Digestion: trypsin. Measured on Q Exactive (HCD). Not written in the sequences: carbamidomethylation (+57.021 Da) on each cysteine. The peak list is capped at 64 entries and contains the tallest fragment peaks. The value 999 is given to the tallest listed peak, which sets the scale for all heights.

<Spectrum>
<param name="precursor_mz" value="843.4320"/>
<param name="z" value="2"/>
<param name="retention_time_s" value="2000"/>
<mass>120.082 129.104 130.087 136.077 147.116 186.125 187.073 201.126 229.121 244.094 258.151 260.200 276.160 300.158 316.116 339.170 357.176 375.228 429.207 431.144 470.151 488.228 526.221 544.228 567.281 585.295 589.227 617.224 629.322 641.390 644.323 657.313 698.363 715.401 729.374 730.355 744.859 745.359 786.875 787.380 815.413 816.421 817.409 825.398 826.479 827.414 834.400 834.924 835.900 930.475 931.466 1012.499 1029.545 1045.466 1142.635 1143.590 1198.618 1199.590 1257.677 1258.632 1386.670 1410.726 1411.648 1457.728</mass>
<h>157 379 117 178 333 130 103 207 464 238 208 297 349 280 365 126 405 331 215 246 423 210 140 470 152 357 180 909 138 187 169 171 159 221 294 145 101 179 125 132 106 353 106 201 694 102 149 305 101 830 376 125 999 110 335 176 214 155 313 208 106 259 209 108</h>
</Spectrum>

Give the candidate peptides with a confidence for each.
LDAEDIVNTARPDEK
Conf.: very high, 99%

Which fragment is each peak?
mz,ion
147.12,y1
276.16,y2
488.23,y4
816.42,y7
930.48,y8
1029.55,y9
1142.64,y10
1257.68,y11
629.32,y11(2+)
1386.67,y12
1457.73,y13
729.37,y13(2+)
786.88,y14(2+)
229.12,b2
300.16,b3
429.21,b4
544.23,b5
657.31,b6
1198.62,b11
129.10,y1-H2O
130.09,y1-NH3
258.15,y2-H2O
698.36,y6-NH3
1012.50,y9-NH3
526.22,b5-H2O
201.13,a2
834.40,p-H2O(2+)
834.92,p-NH3(2+)
316.12,int DAE
431.14,int DAED
787.38,y14(2+) iso1

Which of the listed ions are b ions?
b2, b3, b4, b5, b6 and b11.